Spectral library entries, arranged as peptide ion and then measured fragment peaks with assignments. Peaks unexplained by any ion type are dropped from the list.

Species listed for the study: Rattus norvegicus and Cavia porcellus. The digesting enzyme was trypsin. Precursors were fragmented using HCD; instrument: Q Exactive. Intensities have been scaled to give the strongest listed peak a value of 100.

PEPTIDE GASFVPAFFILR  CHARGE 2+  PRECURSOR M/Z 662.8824
101.072	13	a2
112.088	5	imm R-NH3
120.082	100	imm F
129.067	10	b2
158.094	7	y1-NH3
175.121	32	y1
198.089	13	b3-H2O
216.100	16	b3
288.204	13	y2
316.168	19	internal PAF
345.157	13	b4-H2O
463.237	12	internal PAFF
695.433	7	y5
766.468	6	y6
846.490	5	y7-NH3
863.520	69	y7
962.583	6	y8
Confidence: 99%